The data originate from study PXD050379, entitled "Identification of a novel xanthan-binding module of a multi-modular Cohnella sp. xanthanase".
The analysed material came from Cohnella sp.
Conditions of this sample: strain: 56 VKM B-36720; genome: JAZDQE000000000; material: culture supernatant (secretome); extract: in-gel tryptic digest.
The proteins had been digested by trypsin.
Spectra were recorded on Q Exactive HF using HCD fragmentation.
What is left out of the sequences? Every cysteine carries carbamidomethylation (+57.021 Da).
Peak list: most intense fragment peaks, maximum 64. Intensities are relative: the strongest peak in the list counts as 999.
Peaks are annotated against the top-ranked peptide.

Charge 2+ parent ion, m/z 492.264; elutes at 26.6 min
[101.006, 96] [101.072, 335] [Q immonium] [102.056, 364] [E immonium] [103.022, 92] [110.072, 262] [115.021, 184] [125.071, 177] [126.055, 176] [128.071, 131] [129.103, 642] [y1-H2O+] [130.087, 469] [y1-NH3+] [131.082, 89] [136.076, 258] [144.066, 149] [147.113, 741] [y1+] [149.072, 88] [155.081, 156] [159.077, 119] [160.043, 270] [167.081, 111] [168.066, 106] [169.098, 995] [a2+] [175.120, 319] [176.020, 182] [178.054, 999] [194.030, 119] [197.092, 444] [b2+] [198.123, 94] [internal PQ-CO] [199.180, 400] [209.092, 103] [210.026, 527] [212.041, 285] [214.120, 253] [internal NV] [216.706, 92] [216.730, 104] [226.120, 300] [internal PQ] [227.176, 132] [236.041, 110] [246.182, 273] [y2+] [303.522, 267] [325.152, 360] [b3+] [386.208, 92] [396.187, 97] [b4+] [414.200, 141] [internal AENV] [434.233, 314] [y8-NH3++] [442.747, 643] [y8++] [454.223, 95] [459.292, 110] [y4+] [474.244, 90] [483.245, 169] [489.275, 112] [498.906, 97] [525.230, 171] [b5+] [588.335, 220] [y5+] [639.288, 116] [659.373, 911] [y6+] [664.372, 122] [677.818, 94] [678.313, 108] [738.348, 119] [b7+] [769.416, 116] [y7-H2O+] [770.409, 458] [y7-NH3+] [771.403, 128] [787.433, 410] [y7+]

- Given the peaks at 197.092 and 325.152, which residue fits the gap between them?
  The gap amounts to 128.060; the matching residue is glutamine (Q) at residue mass 128.059.

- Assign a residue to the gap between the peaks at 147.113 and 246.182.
  The distance between the peaks is 99.069, which fits the residue mass of valine (V), 99.068.

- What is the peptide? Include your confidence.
  1. [Acetyl]-GPQAENVVK - 0.90

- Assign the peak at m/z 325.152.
  Ion: b3+. m/z: 325.152. Corresponds to the first 3 residues (GPQ), charge 1+.

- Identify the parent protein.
  Putative cold-shock DNA-binding protein (DFP98_11984, A0A3D9IUN1, Cohnella phaseoli), residues 57 to 65; it is shared, with other genes numbering 2.

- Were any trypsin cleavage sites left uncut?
  No.

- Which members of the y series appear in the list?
  y1, y2, y4, y5, y6, y7 and y8.